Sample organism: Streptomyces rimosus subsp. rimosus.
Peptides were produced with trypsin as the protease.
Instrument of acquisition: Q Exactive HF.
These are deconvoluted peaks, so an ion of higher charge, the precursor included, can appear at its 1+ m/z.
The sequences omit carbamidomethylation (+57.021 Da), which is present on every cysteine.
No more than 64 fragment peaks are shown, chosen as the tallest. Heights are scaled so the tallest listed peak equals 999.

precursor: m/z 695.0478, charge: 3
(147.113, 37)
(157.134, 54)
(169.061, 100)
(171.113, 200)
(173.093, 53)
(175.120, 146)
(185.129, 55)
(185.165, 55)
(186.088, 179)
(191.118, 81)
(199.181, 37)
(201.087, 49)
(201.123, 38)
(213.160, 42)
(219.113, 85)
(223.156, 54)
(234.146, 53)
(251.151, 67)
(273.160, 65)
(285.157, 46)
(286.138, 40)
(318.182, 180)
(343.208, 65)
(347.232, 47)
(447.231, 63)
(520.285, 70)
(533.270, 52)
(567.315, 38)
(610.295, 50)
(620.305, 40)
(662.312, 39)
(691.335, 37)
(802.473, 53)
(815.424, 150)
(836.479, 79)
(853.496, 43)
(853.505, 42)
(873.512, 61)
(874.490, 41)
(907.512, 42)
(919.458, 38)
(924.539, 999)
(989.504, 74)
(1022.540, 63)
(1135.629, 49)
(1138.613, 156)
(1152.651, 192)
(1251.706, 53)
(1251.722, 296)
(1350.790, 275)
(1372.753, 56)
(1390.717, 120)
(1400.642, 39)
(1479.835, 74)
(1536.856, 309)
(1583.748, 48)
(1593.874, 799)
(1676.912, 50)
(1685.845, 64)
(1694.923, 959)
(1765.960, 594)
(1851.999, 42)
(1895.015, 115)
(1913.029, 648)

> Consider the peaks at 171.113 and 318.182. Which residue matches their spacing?
That is a gap of 147.069, so it matches phenylalanine (F) (residue mass 147.068).

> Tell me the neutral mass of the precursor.
M = (m/z − 1.00728) × 3 = 2082.122 Da.

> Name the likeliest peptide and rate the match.
1) AVFATGGEVVLDAPLSGRPAR: 0.99

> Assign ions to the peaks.
171.11 is b2, 173.09 is int. AT, 175.12 is y1, 185.17 is int. VL-CO, 191.12 is int. FA-CO, 201.12 is int. LS, 213.16 is int. VL, 219.11 is int. FA, 286.14 is int. GEV, 318.18 is b3, 343.21 is y3, 520.29 is y10++, 836.48 is y8-NH3, 853.50 is y8, 907.51 is y9-NH3, 924.54 is y9, 1022.54 is y10-NH3, 1135.63 is y11-NH3, 1152.65 is y11, 1251.72 is y12, 1350.79 is y13, 1479.84 is y14, 1536.86 is y15, 1593.87 is y16, 1676.91 is y17-H2O, 1694.92 is y17, 1765.96 is y18, 1895.02 is y19-H2O, 1913.03 is y19

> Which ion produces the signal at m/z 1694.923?
That's y17 at m/z 1694.923, in other words the last 17 residues (TGGEVVLDAPLSGRPAR), charge 1+.

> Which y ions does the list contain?
y1, y3, y8, y9, y10, y11, y12, y13, y14, y15, y16, y17, y18 and y19.

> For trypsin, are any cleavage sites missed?
It has none.